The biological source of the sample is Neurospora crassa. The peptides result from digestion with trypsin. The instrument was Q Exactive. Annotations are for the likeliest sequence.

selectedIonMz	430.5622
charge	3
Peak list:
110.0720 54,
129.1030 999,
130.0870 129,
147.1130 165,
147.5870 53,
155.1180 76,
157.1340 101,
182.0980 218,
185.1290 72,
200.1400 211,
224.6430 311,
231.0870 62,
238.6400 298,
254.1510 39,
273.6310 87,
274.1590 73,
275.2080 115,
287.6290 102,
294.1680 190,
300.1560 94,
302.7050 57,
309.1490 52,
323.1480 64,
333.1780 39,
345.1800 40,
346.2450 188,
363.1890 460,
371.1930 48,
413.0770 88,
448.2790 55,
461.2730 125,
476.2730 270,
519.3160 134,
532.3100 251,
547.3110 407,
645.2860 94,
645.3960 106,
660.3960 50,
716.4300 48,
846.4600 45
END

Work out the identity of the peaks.
y1-H2O: 129.1030
b3-H3PO4: 363.1890
b5-H3PO4: 547.3110
b4-H3PO4²⁺: 238.6400
b4-H3PO4: 476.2730
y5: 532.3100
b3-H3PO4²⁺: 182.0980
int. AK: 200.1400
b2: 294.1680
y3: 346.2450
y1: 147.1130
y1-NH3: 130.0870
y4: 461.2730
y2: 275.2080
y6: 645.3960
b4²⁺: 287.6290
int. LA-CO: 157.1340
b5: 645.2860
int. LAD: 300.1560
b5-H3PO4²⁺: 274.1590
int. LA: 185.1290
b5²⁺: 323.1480
b3²⁺: 231.0870
imm H: 110.0720
b2²⁺: 147.5870
b6-H3PO4: 660.3960
int. ALAD: 371.1930
y7: 716.4300
b8-H3PO4: 846.4600

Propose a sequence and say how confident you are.
#1 RHS[Phospho]LALADAKK 99%

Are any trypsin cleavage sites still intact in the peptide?
Cleavage was missed after R1 and K10, for a total of 2.

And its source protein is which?
Cell wall biogenesis protein phosphatase Ssd1 (gul-1, Q1K842), residues 178 to 188.

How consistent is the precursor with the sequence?
Theory gives m/z 430.5624; the error is then -0.4 ppm.